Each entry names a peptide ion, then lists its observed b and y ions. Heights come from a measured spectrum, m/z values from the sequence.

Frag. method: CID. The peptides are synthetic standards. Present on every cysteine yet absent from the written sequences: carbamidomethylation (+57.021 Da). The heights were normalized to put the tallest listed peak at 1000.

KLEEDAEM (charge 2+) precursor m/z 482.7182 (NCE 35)
mz 150.058 height 170 label y1
mz 242.186 height 20 label b2
mz 279.101 height 50 label y2
mz 350.138 height 20 label y3
mz 371.229 height 50 label b3
mz 408.193 height 100 label b7(2+)
mz 465.165 height 120 label y4
mz 500.271 height 50 label b4
mz 594.208 height 80 label y5
mz 615.298 height 50 label b5
mz 686.336 height 260 label b6
mz 723.250 height 20 label y6
mz 815.378 height 1000 label b7

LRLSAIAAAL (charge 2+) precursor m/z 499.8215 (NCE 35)
mz 203.139 height 70 label y2
mz 274.176 height 20 label y3
mz 345.213 height 50 label y4
mz 363.237 height 10 label b7(2+)
mz 398.756 height 260 label b8(2+)
mz 434.274 height 1000 label b9(2+)
mz 443.279 height 10 label y9(2+)
mz 458.297 height 10 label y5
mz 470.309 height 20 label b4
mz 541.346 height 10 label b5
mz 654.430 height 80 label b6
mz 725.467 height 70 label b7
mz 796.504 height 200 label b8
mz 867.541 height 110 label b9

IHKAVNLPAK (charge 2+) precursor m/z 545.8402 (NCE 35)
mz 251.150 height 550 label b2
mz 315.203 height 130 label y3
mz 379.245 height 70 label b3
mz 420.769 height 30 label y8(2+)
mz 428.287 height 40 label y4
mz 437.269 height 20 label b8(2+)
mz 450.282 height 90 label b4
mz 472.787 height 20 label b9(2+)
mz 489.298 height 560 label y9(2+)
mz 641.398 height 140 label y6
mz 663.394 height 30 label b6
mz 712.435 height 530 label y7
mz 776.478 height 100 label b7
mz 840.530 height 1000 label y8
mz 944.568 height 40 label b9

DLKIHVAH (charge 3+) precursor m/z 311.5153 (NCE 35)
mz 156.077 height 118 label y1
mz 227.114 height 59 label y2
mz 229.118 height 88 label b2
mz 232.124 height 59 label y4(2+)
mz 288.666 height 206 label y5(2+)
mz 304.182 height 147 label b5(2+)
mz 326.182 height 176 label y3
mz 352.714 height 1000 label y6(2+)
mz 353.716 height 59 label b6(2+)
mz 409.256 height 235 label y7(2+)
mz 463.241 height 59 label y4

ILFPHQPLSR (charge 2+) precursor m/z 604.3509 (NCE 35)
mz 175.119 height 20 label y1
mz 227.175 height 160 label b2
mz 262.151 height 20 label y2
mz 300.677 height 20 label y5(2+)
mz 369.206 height 750 label y6(2+)
mz 374.244 height 130 label b3
mz 375.235 height 20 label y3
mz 417.733 height 1000 label y7(2+)
mz 471.297 height 20 label b4
mz 472.288 height 360 label y4
mz 473.779 height 80 label b8(2+)
mz 491.267 height 760 label y8(2+)
mz 547.809 height 110 label y9(2+)
mz 736.414 height 120 label b6
mz 737.405 height 110 label y6
mz 834.458 height 750 label y7
mz 946.551 height 10 label b8
mz 981.526 height 120 label y8
mz 1033.583 height 20 label b9

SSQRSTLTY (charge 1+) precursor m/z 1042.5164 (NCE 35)
mz 459.231 height 633 label b4
mz 546.263 height 167 label b5
mz 584.293 height 33 label y5
mz 647.311 height 167 label b6
mz 740.394 height 233 label y6
mz 760.395 height 333 label b7
mz 861.442 height 1000 label b8
mz 868.452 height 200 label y7
mz 955.484 height 67 label y8

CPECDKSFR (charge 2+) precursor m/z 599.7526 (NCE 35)
mz 258.091 height 143 label b2
mz 322.187 height 143 label y2
mz 387.133 height 357 label b3
mz 406.690 height 143 label y6(2+)
mz 409.219 height 500 label y3
mz 471.211 height 428 label y7(2+)
mz 512.697 height 143 label b8(2+)
mz 519.737 height 571 label y8(2+)
mz 537.314 height 1000 label y4
mz 547.164 height 143 label b4
mz 652.341 height 286 label y5
mz 662.191 height 500 label b5
mz 790.286 height 214 label b6
mz 812.372 height 500 label y6
mz 941.415 height 357 label y7
mz 1024.386 height 143 label b8

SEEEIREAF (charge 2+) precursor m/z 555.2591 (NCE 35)
mz 166.086 height 210 label y1
mz 217.082 height 270 label b2
mz 237.123 height 80 label y2
mz 318.179 height 20 label y5(2+)
mz 346.124 height 150 label b3
mz 366.166 height 50 label y3
mz 372.680 height 70 label b6(2+)
mz 437.201 height 150 label b7(2+)
mz 447.222 height 120 label y7(2+)
mz 472.720 height 970 label b8(2+)
mz 475.167 height 270 label b4
mz 511.743 height 70 label y8(2+)
mz 522.267 height 690 label y4
mz 588.251 height 240 label b5
mz 635.351 height 280 label y5
mz 744.352 height 190 label b6
mz 764.394 height 350 label y6
mz 873.395 height 290 label b7
mz 893.436 height 720 label y7
mz 944.432 height 1000 label b8

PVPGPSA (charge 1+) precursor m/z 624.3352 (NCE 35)
mz 274.140 height 40 label y3
mz 331.161 height 10 label y4
mz 428.214 height 1000 label y5
mz 535.287 height 10 label b6

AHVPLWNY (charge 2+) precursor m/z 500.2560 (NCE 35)
mz 182.081 height 450 label y1
mz 209.103 height 50 label b2
mz 296.124 height 550 label y2
mz 308.172 height 200 label b3
mz 352.698 height 150 label b6(2+)
mz 405.224 height 10 label b4
mz 409.719 height 650 label b7(2+)
mz 482.203 height 450 label y3
mz 518.309 height 450 label b5
mz 595.287 height 20 label y4
mz 692.340 height 140 label y5
mz 704.388 height 910 label b6
mz 791.409 height 20 label y6
mz 818.431 height 1000 label b7

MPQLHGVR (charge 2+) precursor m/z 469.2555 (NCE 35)
mz 175.119 height 50 label y1
mz 229.101 height 20 label b2
mz 234.638 height 20 label y4(2+)
mz 274.187 height 20 label y2
mz 331.209 height 180 label y3
mz 332.665 height 30 label b6(2+)
mz 355.209 height 80 label y6(2+)
mz 357.159 height 70 label b3
mz 403.735 height 1000 label y7(2+)
mz 581.352 height 230 label y5
mz 607.302 height 80 label b5
mz 664.324 height 10 label b6
mz 709.410 height 180 label y6
mz 763.392 height 40 label b7
mz 806.463 height 180 label y7

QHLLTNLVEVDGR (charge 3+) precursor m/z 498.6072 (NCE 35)
mz 175.119 height 20 label y1
mz 232.140 height 50 label y2
mz 288.143 height 80 label y5(2+)
mz 337.677 height 130 label y6(2+)
mz 347.167 height 130 label y3
mz 394.219 height 20 label y7(2+)
mz 410.737 height 340 label b7(2+)
mz 446.236 height 380 label y4
mz 451.241 height 270 label y8(2+)
mz 460.272 height 610 label b8(2+)
mz 492.293 height 30 label b4
mz 524.793 height 290 label b9(2+)
mz 574.327 height 100 label b10(2+)
mz 575.278 height 1000 label y5
mz 631.841 height 60 label b11(2+)
mz 674.347 height 200 label y6
mz 707.383 height 40 label b6
mz 820.468 height 190 label b7
mz 919.536 height 50 label b8

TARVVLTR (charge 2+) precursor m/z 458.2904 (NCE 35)
mz 173.092 height 130 label b2
mz 175.119 height 760 label y1
mz 214.634 height 100 label b4(2+)
mz 264.169 height 10 label b5(2+)
mz 276.167 height 120 label y2
mz 294.197 height 60 label y5(2+)
mz 320.711 height 20 label b6(2+)
mz 329.193 height 320 label b3
mz 371.235 height 90 label b7(2+)
mz 372.248 height 270 label y6(2+)
mz 389.251 height 330 label y3
mz 407.767 height 160 label y7(2+)
mz 428.262 height 390 label b4
mz 488.319 height 1000 label y4
mz 527.330 height 310 label b5
mz 587.388 height 970 label y5
mz 640.414 height 470 label b6
mz 741.462 height 580 label b7
mz 743.489 height 20 label y6